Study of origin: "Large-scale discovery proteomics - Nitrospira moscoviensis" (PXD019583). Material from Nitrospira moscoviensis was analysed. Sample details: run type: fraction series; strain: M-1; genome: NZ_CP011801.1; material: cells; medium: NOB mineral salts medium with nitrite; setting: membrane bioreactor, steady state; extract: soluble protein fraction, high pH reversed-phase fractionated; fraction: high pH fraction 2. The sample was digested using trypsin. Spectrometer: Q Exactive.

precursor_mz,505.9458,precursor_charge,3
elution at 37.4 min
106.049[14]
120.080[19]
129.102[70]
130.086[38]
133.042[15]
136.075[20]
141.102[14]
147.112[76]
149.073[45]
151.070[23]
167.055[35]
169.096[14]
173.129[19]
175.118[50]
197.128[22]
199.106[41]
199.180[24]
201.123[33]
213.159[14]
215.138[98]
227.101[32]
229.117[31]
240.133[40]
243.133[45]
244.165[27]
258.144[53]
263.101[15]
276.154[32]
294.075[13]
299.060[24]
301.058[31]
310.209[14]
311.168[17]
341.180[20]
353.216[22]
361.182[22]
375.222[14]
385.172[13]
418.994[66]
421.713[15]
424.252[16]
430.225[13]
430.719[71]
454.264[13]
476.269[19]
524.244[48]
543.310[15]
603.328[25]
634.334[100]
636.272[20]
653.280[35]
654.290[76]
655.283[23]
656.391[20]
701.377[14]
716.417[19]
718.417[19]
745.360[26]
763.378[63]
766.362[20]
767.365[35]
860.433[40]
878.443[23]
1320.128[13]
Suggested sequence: EKLITAPEGTSLEK (0.99)
Mods: none | Elemental formula: C66H114N16O24 | Monoisotopic mass: 1514.8192 Da | Bonds covered: 7 of 13 | Source protein: Inosine-5'-monophosphate dehydrogenase (guaB, A0A0K2G9X3) | Residues: 156-169 | Protein's organism: Nitrospira moscoviensis
Peaks accounted for:
129.102: y1-18
130.086: y1-17
147.112: y1
240.133: b2-18
258.144: b2
276.154: y2
353.216: b3-18
385.172: PEGT internal
421.713: y8-18(2+)
430.719: y8(2+)
476.269: y4
634.334: y6
656.391: b6
763.378: y7
860.433: y8